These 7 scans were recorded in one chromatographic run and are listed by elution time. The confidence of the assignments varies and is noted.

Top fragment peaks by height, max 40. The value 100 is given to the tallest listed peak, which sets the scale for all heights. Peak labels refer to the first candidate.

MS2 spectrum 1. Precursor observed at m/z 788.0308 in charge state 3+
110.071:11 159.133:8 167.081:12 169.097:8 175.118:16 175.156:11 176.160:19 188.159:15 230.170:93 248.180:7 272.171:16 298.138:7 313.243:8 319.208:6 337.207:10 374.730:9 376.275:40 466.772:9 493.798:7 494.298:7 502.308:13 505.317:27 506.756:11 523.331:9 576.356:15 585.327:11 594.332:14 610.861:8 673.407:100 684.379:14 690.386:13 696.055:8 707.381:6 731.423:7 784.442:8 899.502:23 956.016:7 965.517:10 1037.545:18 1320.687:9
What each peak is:
  376.275 y1
  505.317 y2
  576.356 y3
  673.407 y4
  337.207 y4++
  899.502 y6
  523.331 b2
  784.442 y5-H2O
  374.730 b4-H3PO4++
  466.772 b6-H3PO4++
  506.756 b6-H2O++
  169.097 internal PA
  298.138 internal EPA
  110.071 H immonium
  230.170 cleaved tag
Possible peptides:
- (+229.16)-HRRS(+79.97)PSVS(+79.97)S(+79.97)PEPAEK(+229.16) | tentative
- (+229.16)-HRRS(+79.97)PS(+79.97)VSS(+79.97)PEPAEK(+229.16) | doubtful
- (+229.16)-HRRS(+79.97)PS(+79.97)VS(+79.97)SPEPAEK(+229.16) | doubtful

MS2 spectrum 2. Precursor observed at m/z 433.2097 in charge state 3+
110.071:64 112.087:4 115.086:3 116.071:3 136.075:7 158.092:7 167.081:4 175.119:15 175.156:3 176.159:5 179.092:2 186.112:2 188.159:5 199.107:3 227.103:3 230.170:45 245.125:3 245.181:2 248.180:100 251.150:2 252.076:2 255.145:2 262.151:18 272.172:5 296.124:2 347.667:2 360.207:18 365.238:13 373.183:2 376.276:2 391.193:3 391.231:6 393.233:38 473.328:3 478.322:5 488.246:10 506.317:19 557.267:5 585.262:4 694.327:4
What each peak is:
  175.119 y1
  262.151 y2
  391.193 y3
  488.246 y4
  393.233 b1
  506.317 b2
  158.092 y1-NH3
  245.125 y2-NH3
  373.183 y3-H2O
  557.267 y5-H3PO4
  694.327 y6-H3PO4
  347.667 y6-H3PO4++
  365.238 a1
  478.322 a2
  199.107 internal PE-CO
  227.103 internal PE
  251.150 internal LH
  110.071 H immonium
  112.087 R-NH3 immonium
  136.075 Y immonium
  230.170 cleaved tag
Possible peptides:
- (+229.16)-YLHS(+79.97)PESR | confident
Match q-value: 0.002

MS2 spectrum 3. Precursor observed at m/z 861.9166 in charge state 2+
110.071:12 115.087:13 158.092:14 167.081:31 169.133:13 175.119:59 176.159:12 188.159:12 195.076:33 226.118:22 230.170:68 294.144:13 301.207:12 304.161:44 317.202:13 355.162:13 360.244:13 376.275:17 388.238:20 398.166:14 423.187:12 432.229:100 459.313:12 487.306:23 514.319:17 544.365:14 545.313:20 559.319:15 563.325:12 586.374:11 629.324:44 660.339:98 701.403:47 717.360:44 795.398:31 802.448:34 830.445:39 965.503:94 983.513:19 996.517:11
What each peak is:
  175.119 y1
  304.161 y2
  629.324 y5
  317.202 b1
  432.229 b2
  545.313 b3
  660.339 b4
  717.360 b5
  830.445 b6
  158.092 y1-NH3
  795.398 y7-H3PO4
  965.503 y9-H3PO4
  996.517 b8-H3PO4
  802.448 a6
  230.170 cleaved tag
Possible peptides:
- (+229.16)-SDLN(+0.98)GLPS(+79.97)PVEER | fairly confident

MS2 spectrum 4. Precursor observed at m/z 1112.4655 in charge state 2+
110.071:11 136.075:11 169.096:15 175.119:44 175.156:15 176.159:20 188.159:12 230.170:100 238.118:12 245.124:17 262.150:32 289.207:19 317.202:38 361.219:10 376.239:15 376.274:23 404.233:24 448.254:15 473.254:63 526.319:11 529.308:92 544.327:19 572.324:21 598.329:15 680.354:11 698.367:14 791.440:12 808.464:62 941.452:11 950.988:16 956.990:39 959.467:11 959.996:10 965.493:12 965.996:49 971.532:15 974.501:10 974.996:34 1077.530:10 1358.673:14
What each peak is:
  175.119 y1
  262.150 y2
  361.219 y3
  529.308 y5
  317.202 b1
  404.233 b2
  245.124 y2-NH3
  598.329 y6-H3PO4
  808.464 y8-H3PO4
  971.532 y9-H3PO4
  473.254 b3-H3PO4
  572.324 b4-H3PO4
  289.207 a1
  376.239 a2
  169.096 internal PA
  136.075 Y immonium
  230.170 cleaved tag
Possible peptides:
- (+229.16)-SSS(+79.97)VGS(+79.97)SSSYPIS(+79.97)PAVSR | doubtful
- (+229.16)-SSS(+79.97)VGSSSS(+79.97)YPIS(+79.97)PAVSR | doubtful
- (+229.16)-SSS(+79.97)VGSS(+79.97)SSYPIS(+79.97)PAVSR | doubtful
- (+229.16)-SSS(+79.97)VGSSS(+79.97)SYPIS(+79.97)PAVSR | doubtful

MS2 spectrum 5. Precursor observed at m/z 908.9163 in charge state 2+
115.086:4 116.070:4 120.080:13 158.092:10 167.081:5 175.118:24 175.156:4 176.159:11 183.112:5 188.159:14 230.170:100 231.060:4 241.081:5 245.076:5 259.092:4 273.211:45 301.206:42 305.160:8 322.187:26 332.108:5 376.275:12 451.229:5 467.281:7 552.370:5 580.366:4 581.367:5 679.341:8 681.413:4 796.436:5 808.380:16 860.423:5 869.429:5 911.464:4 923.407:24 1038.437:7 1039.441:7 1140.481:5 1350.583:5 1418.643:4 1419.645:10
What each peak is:
  175.118 y1
  322.187 y2
  451.229 y3
  679.341 y5
  808.380 y6
  923.407 y7
  1038.437 y8
  301.206 b1
  158.092 y1-NH3
  305.160 y2-NH3
  1418.643 y12-H3PO4
  467.281 b3-H2O
  580.366 b4-H2O
  681.413 b5-H3PO4
  796.436 b6-H3PO4
  911.464 b7-H3PO4
  273.211 a1
  231.060 internal N(+0.98)D
  241.081 internal EE-H2O
  245.076 internal DE
  259.092 internal EE
  120.080 F immonium
  230.170 cleaved tag
  1039.441 y8 13C
Possible peptides:
- (+229.16)-APSLT(+79.97)N(+0.98)DEVEEFR | fairly confident

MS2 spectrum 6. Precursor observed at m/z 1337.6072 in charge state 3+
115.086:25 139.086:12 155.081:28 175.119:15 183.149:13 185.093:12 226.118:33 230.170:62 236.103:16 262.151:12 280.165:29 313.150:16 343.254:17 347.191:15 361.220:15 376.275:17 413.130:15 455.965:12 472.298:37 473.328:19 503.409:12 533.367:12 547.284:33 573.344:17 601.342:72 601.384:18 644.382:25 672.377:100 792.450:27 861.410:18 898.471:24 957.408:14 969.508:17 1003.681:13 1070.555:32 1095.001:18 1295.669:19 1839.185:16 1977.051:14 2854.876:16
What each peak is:
  175.119 y1
  262.151 y2
  361.220 y3
  547.284 y5
  861.410 y8
  343.254 b1
  472.298 b2
  601.342 b3
  672.377 b4
  898.471 b6
  969.508 b7
  1070.555 b8
  1295.669 b10
  573.344 a3
  644.382 a4
  155.081 internal PG
  185.093 internal PS
  226.118 internal PQ
  313.150 internal QPS
  230.170 cleaved tag
Possible peptides:
- (+229.16)-IEEAPEATPQPSQPGPSS(+79.97)PISLS(+79.97)AEEENAEGEVSR at M+2 | doubtful
- (+229.16)-IEEAPEATPQPS(+79.97)QPGPSS(+79.97)PISLSAEEENAEGEVSR at M+2 | doubtful
- (+229.16)-IEEAPEATPQPSQPGPSS(+79.97)PIS(+79.97)LSAEEENAEGEVSR at M+2 | doubtful
- (+229.16)-IEEAPEATPQPSQPGPS(+79.97)S(+79.97)PISLSAEEENAEGEVSR at M+2 | doubtful

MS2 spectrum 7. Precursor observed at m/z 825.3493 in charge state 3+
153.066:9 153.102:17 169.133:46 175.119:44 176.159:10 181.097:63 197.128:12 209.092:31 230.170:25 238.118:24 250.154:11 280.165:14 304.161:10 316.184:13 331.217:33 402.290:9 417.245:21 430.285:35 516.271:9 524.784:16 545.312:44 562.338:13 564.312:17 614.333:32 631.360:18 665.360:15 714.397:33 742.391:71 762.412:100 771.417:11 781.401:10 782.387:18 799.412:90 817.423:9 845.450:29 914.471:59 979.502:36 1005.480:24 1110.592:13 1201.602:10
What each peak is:
  175.119 y1
  304.161 y2
  417.245 y3
  564.312 y4
  665.360 y5
  762.412 y6
  331.217 b1
  430.285 b2
  545.312 b3
  845.450 y7-H3PO4
  1005.480 y8-H3PO4
  1201.602 y10-H3PO4
  614.333 b4-H3PO4
  742.391 b5-H3PO4
  799.412 b6-H3PO4
  402.290 a2
  169.133 internal PV-CO
  197.128 internal PV
  230.170 cleaved tag
Possible peptides:
- (+229.16)-TVDS(+79.97)QGPT(+79.97)PVC(+57.02)T(+79.97)PTFLER | fairly confident

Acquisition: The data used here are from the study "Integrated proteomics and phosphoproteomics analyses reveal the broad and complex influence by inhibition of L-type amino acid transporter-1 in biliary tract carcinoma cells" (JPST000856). The sample originates from Homo sapiens. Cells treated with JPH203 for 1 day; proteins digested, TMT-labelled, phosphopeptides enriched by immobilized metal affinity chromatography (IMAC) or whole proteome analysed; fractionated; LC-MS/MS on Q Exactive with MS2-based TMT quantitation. The sample: strain: KKU-100; material: biliary tract cancer cells; extract: IMAC phosphopeptide enrichment. Digestion: trypsin. Analysis was carried out on Q Exactive.